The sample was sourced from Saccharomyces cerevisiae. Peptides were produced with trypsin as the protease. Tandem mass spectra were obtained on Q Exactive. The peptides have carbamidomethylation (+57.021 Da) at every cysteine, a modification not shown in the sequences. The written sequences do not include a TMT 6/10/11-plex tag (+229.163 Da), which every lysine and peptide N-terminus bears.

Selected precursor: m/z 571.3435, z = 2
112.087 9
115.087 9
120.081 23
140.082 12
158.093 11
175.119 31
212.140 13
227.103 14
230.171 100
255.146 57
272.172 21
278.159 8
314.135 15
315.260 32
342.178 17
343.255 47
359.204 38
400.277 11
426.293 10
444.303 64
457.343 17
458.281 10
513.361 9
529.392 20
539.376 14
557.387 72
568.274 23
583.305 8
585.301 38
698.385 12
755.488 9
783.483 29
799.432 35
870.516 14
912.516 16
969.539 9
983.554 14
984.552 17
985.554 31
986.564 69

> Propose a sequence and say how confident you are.
LTIPESPR
Estimated confidence: confident, 99%
Other contenders: none

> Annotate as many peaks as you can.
{"y1+": 175.119, "y2+": 272.172, "y3+": 359.204, "y5+": 585.301, "y6+": 698.385, "y7+": 799.432, "b1+": 343.255, "b2+": 444.303, "b3+": 557.387, "b5+": 783.483, "b6+": 870.516, "y1-NH3+": 158.093, "y2-NH3+": 255.146, "y3-NH3+": 342.178, "y5-NH3+": 568.274, "b2-H2O+": 426.293, "b3-H2O+": 539.376, "a1+": 315.260, "a3+": 529.392, "a5+": 755.488, "PE internal": 227.103, "PES internal": 314.135, "imm. R-NH3": 112.087, "whole tag": 230.171}

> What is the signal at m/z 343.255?
For m/z 343.255, the assignment is b1+: the first residue (L), charge 1+.

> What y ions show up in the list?
y1, y2, y3, y5, y6 and y7.